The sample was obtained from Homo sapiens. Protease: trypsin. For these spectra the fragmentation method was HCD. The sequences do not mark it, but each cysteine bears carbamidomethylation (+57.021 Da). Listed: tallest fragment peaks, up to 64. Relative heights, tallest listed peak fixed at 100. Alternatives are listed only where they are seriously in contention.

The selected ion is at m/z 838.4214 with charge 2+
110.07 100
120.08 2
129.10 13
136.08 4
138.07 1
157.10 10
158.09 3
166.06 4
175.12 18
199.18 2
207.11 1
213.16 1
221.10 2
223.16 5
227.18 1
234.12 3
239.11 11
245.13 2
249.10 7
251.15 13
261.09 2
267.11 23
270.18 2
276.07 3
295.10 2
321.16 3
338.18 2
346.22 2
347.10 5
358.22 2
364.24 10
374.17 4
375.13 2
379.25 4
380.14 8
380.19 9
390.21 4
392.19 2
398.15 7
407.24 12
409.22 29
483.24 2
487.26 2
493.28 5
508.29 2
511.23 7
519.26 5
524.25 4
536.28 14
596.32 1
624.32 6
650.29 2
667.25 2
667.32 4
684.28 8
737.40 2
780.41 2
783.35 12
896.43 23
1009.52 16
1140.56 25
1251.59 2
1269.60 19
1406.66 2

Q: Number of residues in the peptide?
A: Residues: 13.

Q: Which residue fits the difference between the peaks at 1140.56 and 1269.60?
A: Gap of 129.04 observed, consistent with residue mass 129.04 for glutamate (E).

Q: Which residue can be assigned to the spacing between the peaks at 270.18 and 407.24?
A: Between the peaks lies a gap of 137.06, matching histidine (H), for which the residue mass is 137.06.

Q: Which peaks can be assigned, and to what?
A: 175.12 y1 | 338.18 y2 | 409.22 y3 | 524.25 y4 | 684.28 y5 | 783.35 y6 | 896.43 y7 | 1009.52 y8 | 1140.56 y9 | 1269.60 y10 | 1406.66 y11 | 157.10 b1 | 270.18 b2 | 407.24 b3 | 536.28 b4 | 667.32 b5 | 780.41 b6 | 158.09 y1-17 | 321.16 y2-17 | 392.19 y3-17 | 667.25 y5-17 | 1251.59 y10-18 | 129.10 a1 | 379.25 a3 | 508.29 a4 | 199.18 int. IL-28 | 213.16 int. LV | 223.16 int. LH-28 | 227.18 int. IL | 239.11 int. HE-28 | 245.13 int. MI | 249.10 int. HE-18 | 251.15 int. LH | 261.09 int. EM | 267.11 int. HE | 276.07 int. CD | 347.10 int. CDA | 358.22 int. MIL | 374.17 int. EMI | 375.13 int. VCD | 380.14 int. HEM-18 | 380.19 int. LHE | 398.15 int. HEM | 487.26 int. EMIL | 511.23 int. LHEM | 110.07 Imm-H | 136.08 Imm-Y

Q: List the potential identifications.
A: [Carbamyl]-LLHEMILVCDAYR
P(correct): 99%